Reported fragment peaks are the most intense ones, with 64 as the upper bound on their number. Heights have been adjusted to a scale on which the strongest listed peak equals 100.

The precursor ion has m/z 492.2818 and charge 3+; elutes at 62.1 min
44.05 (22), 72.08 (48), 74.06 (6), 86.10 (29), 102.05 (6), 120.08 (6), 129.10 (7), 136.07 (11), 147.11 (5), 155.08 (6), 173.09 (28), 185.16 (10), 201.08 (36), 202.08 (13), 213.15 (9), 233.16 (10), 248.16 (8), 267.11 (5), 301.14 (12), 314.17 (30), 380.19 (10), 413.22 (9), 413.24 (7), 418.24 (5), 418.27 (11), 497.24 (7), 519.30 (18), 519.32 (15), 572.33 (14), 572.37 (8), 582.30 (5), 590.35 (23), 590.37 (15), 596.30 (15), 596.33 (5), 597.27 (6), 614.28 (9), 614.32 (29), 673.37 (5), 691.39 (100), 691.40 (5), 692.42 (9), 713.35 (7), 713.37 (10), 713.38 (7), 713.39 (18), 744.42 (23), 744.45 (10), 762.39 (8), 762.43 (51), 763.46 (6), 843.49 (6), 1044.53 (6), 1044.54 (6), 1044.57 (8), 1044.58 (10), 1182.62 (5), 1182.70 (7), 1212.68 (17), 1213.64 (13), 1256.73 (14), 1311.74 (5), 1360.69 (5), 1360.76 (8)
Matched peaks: {"y7": 691.39, "y8": 762.43, "imm V": 72.08, "b2": 201.08, "b3": 314.17, "b6": 614.32, "imm L/I": 86.10, "a2": 173.09, "y8-H2O": 744.42, "y6": 590.35, "y5": 519.32, "b6-H2O": 596.30, "y13-H2O": 1256.73, "y6-H2O": 572.33, "int SN": 202.08, "y4": 418.27, "y2": 248.16, "y11-H2O": 1044.57, "b4": 413.24, "y1-H2O": 129.10, "b7": 713.38, "imm E": 102.05, "y1^2": 74.06, "y9-H2O": 843.49, "b6-NH3": 597.27, "y1": 147.11, "y7-H2O": 673.37}
Peptide: AELVSNVATATGLTK, probability 0.99
Chemical formula: C63H111N17O23; Calculated monoisotopic mass: 1473.8039 Da; Precursor mass error: +13.3 ppm; Bonds covered: 11 of 14; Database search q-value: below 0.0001; From protein: DNA-binding protein HU (Lreu_0765, A5VJK5); Residues whose order the peaks leave open: A1-E2, S5-N6, G12-L13

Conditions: Sample conditions: organism: Lactobacillus reuteri; strain: ATCC 23272; material: cell pellet; time: 60 h growth; medium: MRS broth, anaerobic. Enzymatic digestion was performed using trypsin. Mass spectrometer used: TripleTOF 5600.